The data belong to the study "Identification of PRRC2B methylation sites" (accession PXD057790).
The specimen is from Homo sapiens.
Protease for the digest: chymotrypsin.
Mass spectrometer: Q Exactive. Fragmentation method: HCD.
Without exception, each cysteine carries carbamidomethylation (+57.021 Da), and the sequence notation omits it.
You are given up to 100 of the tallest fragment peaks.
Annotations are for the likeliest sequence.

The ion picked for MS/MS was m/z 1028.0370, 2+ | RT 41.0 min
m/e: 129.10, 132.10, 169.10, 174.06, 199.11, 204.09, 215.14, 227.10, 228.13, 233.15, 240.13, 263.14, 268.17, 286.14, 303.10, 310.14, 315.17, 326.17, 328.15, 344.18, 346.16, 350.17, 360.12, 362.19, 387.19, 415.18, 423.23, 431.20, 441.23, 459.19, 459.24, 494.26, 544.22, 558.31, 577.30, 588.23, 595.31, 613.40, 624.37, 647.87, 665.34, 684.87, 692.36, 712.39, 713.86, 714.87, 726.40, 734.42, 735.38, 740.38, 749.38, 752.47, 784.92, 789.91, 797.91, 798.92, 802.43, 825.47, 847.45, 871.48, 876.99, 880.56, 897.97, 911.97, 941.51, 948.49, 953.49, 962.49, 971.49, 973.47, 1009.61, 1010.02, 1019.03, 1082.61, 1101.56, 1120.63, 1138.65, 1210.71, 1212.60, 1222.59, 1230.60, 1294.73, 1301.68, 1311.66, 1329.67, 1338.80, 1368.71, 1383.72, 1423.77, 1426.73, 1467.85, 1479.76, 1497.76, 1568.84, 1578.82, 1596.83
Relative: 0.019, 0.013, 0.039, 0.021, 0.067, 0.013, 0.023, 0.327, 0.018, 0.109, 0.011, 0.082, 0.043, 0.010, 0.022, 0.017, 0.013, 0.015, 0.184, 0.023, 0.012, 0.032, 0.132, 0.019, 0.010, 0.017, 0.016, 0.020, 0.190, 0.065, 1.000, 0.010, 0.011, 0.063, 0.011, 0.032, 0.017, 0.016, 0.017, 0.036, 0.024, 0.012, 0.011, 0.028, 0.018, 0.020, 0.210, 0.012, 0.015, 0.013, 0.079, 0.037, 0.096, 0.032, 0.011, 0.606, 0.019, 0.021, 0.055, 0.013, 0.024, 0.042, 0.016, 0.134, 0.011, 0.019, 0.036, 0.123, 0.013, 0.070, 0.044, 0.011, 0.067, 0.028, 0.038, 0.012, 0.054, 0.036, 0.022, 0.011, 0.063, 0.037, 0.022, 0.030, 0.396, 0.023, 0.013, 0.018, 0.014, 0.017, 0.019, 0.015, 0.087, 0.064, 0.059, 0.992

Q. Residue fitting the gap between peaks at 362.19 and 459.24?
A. Gap: 97.05 | Match: proline (P) | Residue mass: 97.05

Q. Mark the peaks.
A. 132.10 [y1+], 169.10 [int PA], 174.06 [b1+], 199.11 [int PE-CO], 215.14 [y2-H2O+], 227.10 [int PE], 233.15 [y2+], 268.17 [int VPA], 286.14 [int EGV], 303.10 [b2+], 310.14 [int PET-H2O], 326.17 [int EVP], 328.15 [int PET], 344.18 [y3-H2O+], 360.12 [b3+], 362.19 [y3+], 387.19 [int EEK], 415.18 [int EGVE], 431.20 [a4+], 441.23 [y4-H2O+], 459.19 [b4+], 459.24 [y4+], 494.26 [int PAVPE], 558.31 [y5+], 588.23 [b5+], 595.31 [int PAVPET], 665.34 [b11++], 713.86 [b12++], 726.40 [y7+], 734.42 [y13++], 740.38 [b13-H2O++], 749.38 [b13++], 789.91 [b14-H2O++], 798.92 [b14++], 825.47 [y8+], 847.45 [b15++], 876.99 [y16++], 911.97 [b16++], 941.51 [y17++], 953.49 [b17-H2O++], 962.49 [b17++], 973.47 [b8+], 1019.03 [prec-H2O++], 1082.61 [y10+], 1101.56 [b9+], 1210.71 [y11+], 1212.60 [b10-H2O+], 1230.60 [b10+], 1301.68 [a11+], 1311.66 [b11-H2O+], 1329.67 [b11+], 1338.80 [y12+], 1426.73 [b12+], 1467.85 [y13+], 1479.76 [b13-H2O+], 1497.76 [b13+], 1568.84 [a14+], 1578.82 [b14-H2O+], 1596.83 [b14+]

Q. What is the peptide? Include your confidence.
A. [Acetyl]-MEGVEEKKKEVPAVPETL (high, 99%)

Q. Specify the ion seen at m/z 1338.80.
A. Peak at m/z 1338.80, assigned y12+: the last 12 residues (KKKEVPAVPETL), charge 1+.

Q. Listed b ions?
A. b1, b2, b3, b4, b5, b8, b9, b10, b11, b12, b13, b14, b15, b16 and b17.

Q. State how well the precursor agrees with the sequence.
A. The calculated m/z comes out at 1028.0376, for an error of -0.5 ppm.

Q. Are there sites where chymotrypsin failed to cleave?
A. No site was missed.